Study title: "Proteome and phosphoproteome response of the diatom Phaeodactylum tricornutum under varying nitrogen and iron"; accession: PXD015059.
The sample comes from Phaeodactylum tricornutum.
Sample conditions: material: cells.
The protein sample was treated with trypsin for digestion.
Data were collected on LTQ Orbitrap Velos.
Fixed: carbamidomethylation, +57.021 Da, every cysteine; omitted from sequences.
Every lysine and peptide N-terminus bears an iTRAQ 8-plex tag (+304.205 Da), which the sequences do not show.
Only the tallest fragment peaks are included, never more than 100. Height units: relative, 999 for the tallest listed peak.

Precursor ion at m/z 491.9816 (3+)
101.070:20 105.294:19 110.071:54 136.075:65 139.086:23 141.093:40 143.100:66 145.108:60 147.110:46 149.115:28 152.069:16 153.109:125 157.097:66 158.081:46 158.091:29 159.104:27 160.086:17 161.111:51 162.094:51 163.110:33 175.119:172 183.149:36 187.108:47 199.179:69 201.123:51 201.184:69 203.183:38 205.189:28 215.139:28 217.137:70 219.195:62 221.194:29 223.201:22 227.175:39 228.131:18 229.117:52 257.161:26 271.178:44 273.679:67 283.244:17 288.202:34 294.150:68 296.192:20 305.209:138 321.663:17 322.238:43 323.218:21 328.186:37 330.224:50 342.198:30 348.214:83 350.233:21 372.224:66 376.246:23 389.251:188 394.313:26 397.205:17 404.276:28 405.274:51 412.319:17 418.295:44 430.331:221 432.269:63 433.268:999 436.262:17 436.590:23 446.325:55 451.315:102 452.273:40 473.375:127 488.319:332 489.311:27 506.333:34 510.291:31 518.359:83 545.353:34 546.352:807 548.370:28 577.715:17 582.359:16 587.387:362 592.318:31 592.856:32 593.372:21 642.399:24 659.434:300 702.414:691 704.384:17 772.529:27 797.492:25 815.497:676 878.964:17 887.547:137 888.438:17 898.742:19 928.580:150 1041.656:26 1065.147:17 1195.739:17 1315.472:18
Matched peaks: 175.119 (y1), 288.202 (y2), 389.251 (y3), 488.319 (y4), 587.387 (y5), 702.414 (y6), 815.497 (y7), 928.580 (y8), 1041.656 (y9), 433.268 (b1), 546.352 (b2), 659.434 (b3), 772.529 (b4), 887.547 (b5), 158.091 (y1-NH3), 271.178 (y2-NH3), 372.224 (y3-NH3), 797.492 (y7-H2O), 405.274 (a1), 518.359 (a2), 199.179 (int IL-CO), 201.123 (int VT), 215.139 (int TI), 227.175 (int IL), 229.117 (int LD), 328.186 (int LDV), 101.070 (imm. Q)
Suggested sequence: QILLDVVTIR, 99%
Modifications: only the fixed ones
Theoretical neutral mass: 1472.9233 Da
Precursor mass error: -0.2 ppm
Share of listed intensity explained: 64%
Backbone bonds with an ion: 9 of 9
Protein's organism: Phaeodactylum tricornutum
Neutral mass: 1472.923 Da